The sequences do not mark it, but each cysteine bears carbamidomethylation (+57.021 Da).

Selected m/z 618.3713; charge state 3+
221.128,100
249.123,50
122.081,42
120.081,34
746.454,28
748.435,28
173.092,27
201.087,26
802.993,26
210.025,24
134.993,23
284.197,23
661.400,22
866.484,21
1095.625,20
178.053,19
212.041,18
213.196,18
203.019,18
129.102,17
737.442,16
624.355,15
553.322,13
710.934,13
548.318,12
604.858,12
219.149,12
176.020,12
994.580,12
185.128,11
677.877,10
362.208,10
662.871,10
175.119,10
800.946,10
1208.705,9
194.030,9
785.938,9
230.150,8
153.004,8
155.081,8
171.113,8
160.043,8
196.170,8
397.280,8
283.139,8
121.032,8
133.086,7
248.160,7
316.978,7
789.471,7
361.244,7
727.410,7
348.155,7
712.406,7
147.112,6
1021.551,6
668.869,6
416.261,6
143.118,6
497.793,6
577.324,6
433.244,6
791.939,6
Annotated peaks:
y1 +R 175.119
y3 +QI 416.261
y4 +H 553.322
y5 +A 624.355
y6 +L 737.442
y7 +E 866.484
y8 +K 994.580
y8++ 497.793
y9 +T 1095.625
y9++ 548.318
y10 +L 1208.705
y10++ 604.858
y11++ +L 661.400
y12++ +V 710.934
y13++ +A 746.454
y14++ +I 802.993
b2 +TF 249.123
b3 +I 362.208
b4 +A 433.244
a2 221.128
internal AV-CO 143.118
internal AV 171.113
internal IA 185.128
internal TK 230.150
internal IAV 284.197
internal IAVL 397.280
immonium F 120.081
Candidate peptides:
1. TFIAVLLTKELAHQIR (very high, 99%)
Mass error: -0.7 ppm
Bond coverage: 13 of 15
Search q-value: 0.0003
Precursor neutral mass: 1852.092 Da

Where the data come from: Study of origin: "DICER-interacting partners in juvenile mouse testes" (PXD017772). Sample from Mus musculus. Sample conditions: material: testis lysate; time: 17-18 days postpartum; treatment: anti-DICER immunoprecipitation; extract: immunoprecipitate, on-bead trypsin digest. The peptides result from digestion with trypsin. Mass spectrometer: Q Exactive HF-X. Fragmentation method: HCD.